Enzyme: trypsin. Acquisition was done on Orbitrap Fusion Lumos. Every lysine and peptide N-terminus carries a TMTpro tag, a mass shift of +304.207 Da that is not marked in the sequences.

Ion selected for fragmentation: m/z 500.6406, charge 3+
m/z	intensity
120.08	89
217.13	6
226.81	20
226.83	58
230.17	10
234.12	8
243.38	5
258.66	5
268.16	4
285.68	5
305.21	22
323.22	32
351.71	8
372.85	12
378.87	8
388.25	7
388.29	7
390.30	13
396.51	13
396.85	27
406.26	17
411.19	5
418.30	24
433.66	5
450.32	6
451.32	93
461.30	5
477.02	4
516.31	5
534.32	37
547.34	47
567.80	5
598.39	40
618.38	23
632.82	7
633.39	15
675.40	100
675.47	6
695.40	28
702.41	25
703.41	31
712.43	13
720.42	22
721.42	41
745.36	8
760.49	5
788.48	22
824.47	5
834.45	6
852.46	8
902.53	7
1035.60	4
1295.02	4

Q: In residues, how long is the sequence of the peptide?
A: 8 residues long.

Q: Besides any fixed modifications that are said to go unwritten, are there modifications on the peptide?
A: No.

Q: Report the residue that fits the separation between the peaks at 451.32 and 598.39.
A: The interval measures 147.07 and matches phenylalanine (F), residue mass 147.07.

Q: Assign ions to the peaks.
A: 120.08 [F immonium]; 305.21 [cleaved tag]; 390.30 [a1]; 418.30 [b1]; 451.32 [y1]; 547.34 [b2]; 598.39 [y2]; 618.38 [b3]; 675.40 [b4]; 695.40 [y3-NH3]; 712.43 [y3]; 760.49 [a5]; 788.48 [b5]; 902.53 [b6]

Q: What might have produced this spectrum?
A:
1. IEAGLNFK [0.99]

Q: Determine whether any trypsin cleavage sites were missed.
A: It has none.

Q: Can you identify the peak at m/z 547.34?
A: Assignment for m/z 547.34: b2, i.e. the first 2 residues (IE), charge 1+.